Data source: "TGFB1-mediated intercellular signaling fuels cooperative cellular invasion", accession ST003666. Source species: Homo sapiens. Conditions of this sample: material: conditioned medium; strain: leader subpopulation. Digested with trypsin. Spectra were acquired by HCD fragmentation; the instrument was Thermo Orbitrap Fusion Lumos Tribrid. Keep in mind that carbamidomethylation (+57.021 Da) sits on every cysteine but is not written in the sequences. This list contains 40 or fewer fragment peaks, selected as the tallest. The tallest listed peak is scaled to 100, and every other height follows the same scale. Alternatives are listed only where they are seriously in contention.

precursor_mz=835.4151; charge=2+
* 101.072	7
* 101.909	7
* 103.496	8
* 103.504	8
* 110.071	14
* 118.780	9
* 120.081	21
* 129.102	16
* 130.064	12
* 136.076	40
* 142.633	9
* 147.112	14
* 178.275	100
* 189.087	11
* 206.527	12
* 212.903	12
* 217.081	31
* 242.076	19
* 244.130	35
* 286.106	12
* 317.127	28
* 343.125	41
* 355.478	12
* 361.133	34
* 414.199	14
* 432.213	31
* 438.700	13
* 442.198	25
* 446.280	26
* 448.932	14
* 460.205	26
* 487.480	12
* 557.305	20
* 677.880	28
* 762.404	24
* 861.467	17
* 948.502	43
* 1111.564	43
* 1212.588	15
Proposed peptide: TDSGVVYSVGMQWLK
Confidence: 99%
Modified residues: none; Elemental formula: C75H116N18O23S; Mass error: -1.5 ppm; Share of listed intensity explained: 61%; Bond coverage: 9 of 14; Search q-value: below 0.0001; Source protein: Fibronectin (FN1, P02751); Position in protein: 310-324; Species: Homo sapiens; Measured neutral mass: 1668.816 Da; Cleavage: one end was not made by the enzyme
Assigned peaks:
101.072 → imm Q
129.102 → y1-18
136.076 → imm Y
147.112 → y1
189.087 → a2
217.081 → b2
244.130 → int(SGV)
286.106 → b3-18
317.127 → int(GMQ)
343.125 → b4-18
361.133 → b4
432.213 → a5
442.198 → b5-18
446.280 → y3
460.205 → b5
557.305 → y4-17
762.404 → y6
861.467 → y7
948.502 → y8
1111.564 → y9